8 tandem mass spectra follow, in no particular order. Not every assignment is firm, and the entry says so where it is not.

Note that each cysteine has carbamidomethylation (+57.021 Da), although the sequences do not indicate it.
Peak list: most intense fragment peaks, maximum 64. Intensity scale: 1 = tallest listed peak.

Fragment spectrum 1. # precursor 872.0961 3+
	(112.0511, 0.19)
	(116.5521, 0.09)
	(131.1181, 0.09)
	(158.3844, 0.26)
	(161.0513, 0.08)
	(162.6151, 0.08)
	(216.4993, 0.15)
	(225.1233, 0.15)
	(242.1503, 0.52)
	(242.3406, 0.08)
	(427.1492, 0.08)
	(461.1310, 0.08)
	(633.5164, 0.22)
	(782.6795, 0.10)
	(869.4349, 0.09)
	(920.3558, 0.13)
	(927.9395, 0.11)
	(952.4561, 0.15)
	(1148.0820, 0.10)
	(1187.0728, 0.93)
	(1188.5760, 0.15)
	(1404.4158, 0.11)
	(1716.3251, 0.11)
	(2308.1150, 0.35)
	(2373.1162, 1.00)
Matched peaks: [(2373.1162, "y20"), (1187.0728, "y20++"), (242.1503, "b2 +IQ"), (225.1233, "b2-NH3")]
Possible identities: {"IQSSVTTRPDISQSYWTVWGM(+15.99)R": "60%"}

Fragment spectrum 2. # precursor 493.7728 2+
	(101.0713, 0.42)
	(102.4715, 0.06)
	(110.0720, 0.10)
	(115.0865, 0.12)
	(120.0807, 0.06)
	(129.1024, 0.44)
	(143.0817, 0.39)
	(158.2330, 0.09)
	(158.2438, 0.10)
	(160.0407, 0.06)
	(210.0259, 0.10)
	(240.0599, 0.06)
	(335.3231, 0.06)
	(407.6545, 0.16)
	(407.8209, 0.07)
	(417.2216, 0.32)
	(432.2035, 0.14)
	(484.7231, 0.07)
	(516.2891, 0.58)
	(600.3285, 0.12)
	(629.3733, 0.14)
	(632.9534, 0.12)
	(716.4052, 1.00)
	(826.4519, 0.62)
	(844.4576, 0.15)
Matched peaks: [(417.2216, "y3 +NQR"), (516.2891, "y4 +V"), (629.3733, "y5 +L"), (716.4052, "y6 +S"), (844.4576, "y7 +Q"), (143.0817, "b2 +AA"), (826.4519, "y7-H2O"), (115.0865, "a2"), (101.0713, "imm(Q)")]
Possible identities: {"AAQSLVNQR": "99%"}
Modifications: none; Molecular formula: C40H71N15O14; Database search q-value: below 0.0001; Stretches of unproven order: N7-R9

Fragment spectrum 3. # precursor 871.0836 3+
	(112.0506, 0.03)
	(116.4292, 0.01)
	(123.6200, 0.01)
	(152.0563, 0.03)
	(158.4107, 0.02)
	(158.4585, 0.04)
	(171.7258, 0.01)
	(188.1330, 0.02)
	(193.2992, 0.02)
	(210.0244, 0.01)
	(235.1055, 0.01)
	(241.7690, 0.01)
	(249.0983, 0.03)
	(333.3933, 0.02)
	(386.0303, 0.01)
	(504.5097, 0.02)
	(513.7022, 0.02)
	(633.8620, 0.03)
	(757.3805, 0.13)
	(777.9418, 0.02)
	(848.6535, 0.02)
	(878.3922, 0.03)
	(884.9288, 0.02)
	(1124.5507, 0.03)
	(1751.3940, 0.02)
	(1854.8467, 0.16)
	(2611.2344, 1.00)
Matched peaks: [(757.3805, "y7"), (878.3922, "b16++"), (1854.8467, "b17 +V"), (1124.5507, "y20-NH3++"), (2611.2344, "precursor")]
Possible identities: {"GSSDRYFQSDNAADKLVPEGIEGR": "60%"}

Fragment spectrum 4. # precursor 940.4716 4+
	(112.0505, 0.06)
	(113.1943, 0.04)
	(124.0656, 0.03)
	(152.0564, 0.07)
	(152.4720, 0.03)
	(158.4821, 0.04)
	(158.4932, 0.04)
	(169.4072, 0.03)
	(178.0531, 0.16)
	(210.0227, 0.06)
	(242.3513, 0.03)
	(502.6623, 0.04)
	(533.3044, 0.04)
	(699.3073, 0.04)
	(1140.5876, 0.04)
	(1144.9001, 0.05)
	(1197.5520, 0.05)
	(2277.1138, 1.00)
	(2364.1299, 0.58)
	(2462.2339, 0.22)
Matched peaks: [(2277.1138, "y21"), (2364.1299, "y22 +S"), (1197.5520, "b12")]
Possible identities: {"ITLPGDDTPTDAVVSPSAVTVETAETKPMDKQTTSR": "60%"}

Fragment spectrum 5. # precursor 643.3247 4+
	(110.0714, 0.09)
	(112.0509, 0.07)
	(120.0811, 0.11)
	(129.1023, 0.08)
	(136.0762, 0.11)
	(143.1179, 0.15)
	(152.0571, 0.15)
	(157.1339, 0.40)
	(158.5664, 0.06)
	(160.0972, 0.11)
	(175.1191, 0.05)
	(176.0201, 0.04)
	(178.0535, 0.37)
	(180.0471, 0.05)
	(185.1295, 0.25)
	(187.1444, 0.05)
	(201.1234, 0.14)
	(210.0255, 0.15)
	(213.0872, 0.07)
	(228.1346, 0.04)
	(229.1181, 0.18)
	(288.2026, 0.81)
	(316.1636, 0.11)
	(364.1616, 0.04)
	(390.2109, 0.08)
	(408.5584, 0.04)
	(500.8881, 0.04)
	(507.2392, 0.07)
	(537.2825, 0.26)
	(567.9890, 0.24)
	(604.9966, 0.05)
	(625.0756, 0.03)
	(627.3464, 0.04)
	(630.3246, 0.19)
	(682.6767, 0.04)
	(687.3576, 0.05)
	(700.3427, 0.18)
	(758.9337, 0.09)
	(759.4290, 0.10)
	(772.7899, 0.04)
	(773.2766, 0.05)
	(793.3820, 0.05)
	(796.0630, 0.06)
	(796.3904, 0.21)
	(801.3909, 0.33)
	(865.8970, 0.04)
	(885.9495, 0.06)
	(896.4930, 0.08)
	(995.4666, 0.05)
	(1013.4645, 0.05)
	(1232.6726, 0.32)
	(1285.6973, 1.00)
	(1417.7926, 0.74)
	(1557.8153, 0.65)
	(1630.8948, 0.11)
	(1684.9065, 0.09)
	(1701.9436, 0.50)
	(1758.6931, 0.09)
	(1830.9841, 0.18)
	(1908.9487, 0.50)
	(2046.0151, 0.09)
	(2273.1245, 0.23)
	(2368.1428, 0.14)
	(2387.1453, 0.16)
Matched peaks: [(175.1191, "y1 +R"), (390.2109, "y3 +QS"), (537.2825, "y4 +F"), (700.3427, "y5 +Y"), (801.3909, "y6 +T"), (1013.4645, "y8 +PD"), (507.2392, "y8++"), (1908.9487, "y17"), (2046.0151, "y18 +H"), (682.6767, "y18+++"), (796.0630, "y21+++ +NPE"), (185.1295, "b2 +AL"), (1285.6973, "b12"), (1557.8153, "b15 +SAN"), (995.4666, "y8-H2O"), (2368.1428, "y21-H2O"), (157.1339, "a2"), (213.0872, "PD internal"), (228.1346, "LN internal"), (364.1616, "PEH internal"), (110.0714, "imm(H)"), (120.0811, "imm(F)"), (136.0762, "imm(Y)")]
Possible identities: {"ALNPEHPVIRGTSANPDTYFQSR": "90%"}
Modifications: none; Molecular formula: C112H172N34O36; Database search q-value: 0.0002; Stretches of unproven order: A1-L2, N3-E5, P7-T12, S13-N15, P16-D17, Q21-S22

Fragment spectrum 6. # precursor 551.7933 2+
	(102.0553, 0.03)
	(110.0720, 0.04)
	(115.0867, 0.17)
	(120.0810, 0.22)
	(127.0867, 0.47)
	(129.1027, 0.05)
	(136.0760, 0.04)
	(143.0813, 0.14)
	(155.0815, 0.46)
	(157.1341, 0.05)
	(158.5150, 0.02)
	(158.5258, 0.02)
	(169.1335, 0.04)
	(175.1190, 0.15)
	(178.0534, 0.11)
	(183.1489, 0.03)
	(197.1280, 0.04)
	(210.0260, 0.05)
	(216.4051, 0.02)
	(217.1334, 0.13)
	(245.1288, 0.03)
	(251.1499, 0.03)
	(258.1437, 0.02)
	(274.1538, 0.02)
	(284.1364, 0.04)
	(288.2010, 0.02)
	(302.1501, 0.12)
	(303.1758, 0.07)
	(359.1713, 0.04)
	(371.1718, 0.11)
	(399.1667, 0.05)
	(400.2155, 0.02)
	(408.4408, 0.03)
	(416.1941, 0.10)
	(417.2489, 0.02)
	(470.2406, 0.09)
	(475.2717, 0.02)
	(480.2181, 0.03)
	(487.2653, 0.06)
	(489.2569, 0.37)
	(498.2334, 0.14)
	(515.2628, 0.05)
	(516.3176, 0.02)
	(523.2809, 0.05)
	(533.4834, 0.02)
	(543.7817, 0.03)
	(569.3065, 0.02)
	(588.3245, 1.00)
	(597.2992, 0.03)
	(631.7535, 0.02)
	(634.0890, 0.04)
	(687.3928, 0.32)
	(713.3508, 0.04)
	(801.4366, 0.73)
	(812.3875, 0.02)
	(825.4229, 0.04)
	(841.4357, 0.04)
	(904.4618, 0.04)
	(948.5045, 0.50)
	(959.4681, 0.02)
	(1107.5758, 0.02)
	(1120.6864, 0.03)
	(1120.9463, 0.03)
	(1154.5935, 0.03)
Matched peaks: [(175.1190, "y1 +R"), (303.1758, "y2 +Q"), (489.2569, "y3 +W"), (588.3245, "y4 +V"), (687.3928, "y5 +V"), (801.4366, "y6 +N"), (948.5045, "y7 +F"), (523.2809, "y8++ +P"), (155.0815, "b2 +GP"), (302.1501, "b3 +F"), (416.1941, "b4 +N"), (515.2628, "b5 +V"), (284.1364, "b3-H2O"), (399.1667, "b4-NH3"), (498.2334, "b5-NH3"), (597.2992, "b6-NH3"), (127.0867, "a2"), (274.1538, "a3"), (487.2653, "a5"), (217.1334, "PF-CO internal"), (245.1288, "PF internal"), (359.1713, "PFN internal"), (120.0810, "imm(F)")]
Possible identities: {"GPFNVVWQR": "99%"}
Modifications: none; Molecular formula: C52H75N15O12; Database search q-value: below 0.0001; Stretches of unproven order: none

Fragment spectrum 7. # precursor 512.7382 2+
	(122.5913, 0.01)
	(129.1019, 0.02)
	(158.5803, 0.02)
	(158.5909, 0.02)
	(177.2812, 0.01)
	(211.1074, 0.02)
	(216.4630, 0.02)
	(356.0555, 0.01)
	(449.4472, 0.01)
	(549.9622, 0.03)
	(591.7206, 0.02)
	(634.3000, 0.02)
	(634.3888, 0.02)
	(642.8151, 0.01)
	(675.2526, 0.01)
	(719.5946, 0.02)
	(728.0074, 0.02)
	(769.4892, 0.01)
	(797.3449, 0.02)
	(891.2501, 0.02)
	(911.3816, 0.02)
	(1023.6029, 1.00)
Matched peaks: [(797.3449, "y6"), (911.3816, "y7 +N"), (211.1074, "b2-NH3")]
Possible identities: {"LNDNETYR": "90%"}
Modifications: none; Molecular formula: C42H65N13O17; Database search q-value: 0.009; Stretches of unproven order: D3-R8

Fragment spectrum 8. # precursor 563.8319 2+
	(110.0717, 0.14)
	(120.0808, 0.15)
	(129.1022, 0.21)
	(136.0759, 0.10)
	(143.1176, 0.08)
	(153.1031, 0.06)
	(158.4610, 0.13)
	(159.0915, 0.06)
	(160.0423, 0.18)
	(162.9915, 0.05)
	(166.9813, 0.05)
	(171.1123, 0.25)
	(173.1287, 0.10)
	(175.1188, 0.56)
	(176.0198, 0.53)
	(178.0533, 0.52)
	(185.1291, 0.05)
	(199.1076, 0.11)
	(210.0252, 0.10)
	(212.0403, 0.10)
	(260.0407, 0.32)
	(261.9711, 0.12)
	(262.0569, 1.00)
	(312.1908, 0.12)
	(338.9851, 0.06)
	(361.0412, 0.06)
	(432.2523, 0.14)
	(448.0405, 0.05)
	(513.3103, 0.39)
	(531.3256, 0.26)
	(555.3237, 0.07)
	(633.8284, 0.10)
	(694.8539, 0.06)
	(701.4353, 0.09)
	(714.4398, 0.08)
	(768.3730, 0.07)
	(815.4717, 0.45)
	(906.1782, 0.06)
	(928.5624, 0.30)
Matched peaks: [(175.1188, "y1 +R"), (432.2523, "y4 +GLS"), (531.3256, "y5 +V"), (701.4353, "y7 +GI"), (815.4717, "y8 +N"), (928.5624, "y9 +L"), (513.3103, "y10++ +P"), (199.1076, "b2 +TP"), (312.1908, "b3 +L"), (171.1123, "a2"), (555.3237, "precursor-NH3++")]
Possible identities: {"TPLNGIVGLSR": "99%"}
Modifications: none; Molecular formula: C49H87N15O15; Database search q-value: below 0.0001; Stretches of unproven order: G5-I6, G8-S10

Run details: Material from Escherichia coli was analysed. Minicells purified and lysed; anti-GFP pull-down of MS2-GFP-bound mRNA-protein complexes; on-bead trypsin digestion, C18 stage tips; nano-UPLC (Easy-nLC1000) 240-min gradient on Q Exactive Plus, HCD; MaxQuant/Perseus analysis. Protein digestion was performed with trypsin. Instrument of acquisition: Q Exactive Plus. Where isotope peaks gave a fragment's charge, it was converted to its singly charged m/z.